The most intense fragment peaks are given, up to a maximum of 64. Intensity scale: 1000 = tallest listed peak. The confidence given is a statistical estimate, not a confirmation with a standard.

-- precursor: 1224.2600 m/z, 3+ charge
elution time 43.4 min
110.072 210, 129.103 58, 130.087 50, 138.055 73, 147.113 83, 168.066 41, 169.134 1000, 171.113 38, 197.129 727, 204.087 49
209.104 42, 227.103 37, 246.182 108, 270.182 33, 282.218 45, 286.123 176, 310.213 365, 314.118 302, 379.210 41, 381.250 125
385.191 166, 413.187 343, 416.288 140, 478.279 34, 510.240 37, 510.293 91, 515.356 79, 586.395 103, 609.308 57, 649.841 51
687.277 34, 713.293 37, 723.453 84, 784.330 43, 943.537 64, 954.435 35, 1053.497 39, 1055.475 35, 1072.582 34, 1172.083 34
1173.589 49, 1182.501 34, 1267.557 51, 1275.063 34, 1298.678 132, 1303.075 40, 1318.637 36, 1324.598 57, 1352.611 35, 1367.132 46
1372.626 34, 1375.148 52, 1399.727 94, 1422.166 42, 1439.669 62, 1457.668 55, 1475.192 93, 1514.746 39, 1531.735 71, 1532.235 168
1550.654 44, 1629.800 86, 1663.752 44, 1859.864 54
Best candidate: C[Pyro-carbamidomethyl]GLVPVLAENYETRPGSAC[Carbamidomethyl]VDTPEEGYHAVAVVK - moderate
Measured neutral mass: 3669.758 Da
What each peak is:
mz,ion
110.072,imm H
129.103,y1-H2O
130.087,y1-NH3
147.113,y1
246.182,y2
270.182,internal GLV
286.123,a3
310.213,internal LVP
314.118,b3
379.210,internal HAVA
381.250,internal PVLA
385.191,a4
413.187,b4
416.288,y4
510.240,b5
510.293,internal PVLAE
515.356,y5
586.395,y6
609.308,b6
649.841,y12++
713.293,internal PEEGYH
723.453,y7
943.537,y9
1072.582,y10
1172.083,y22++
1298.678,y12
1375.148,y25++
1399.727,y13
1439.669,y26++
1475.192,y27++
1514.746,y14
1531.735,y28++
1532.235,y28++ M+1
1629.800,y30++
1663.752,b31++

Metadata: The sample material stems from Equus caballus. The proteins had been digested by trypsin. For these measurements the instrument was Q Exactive.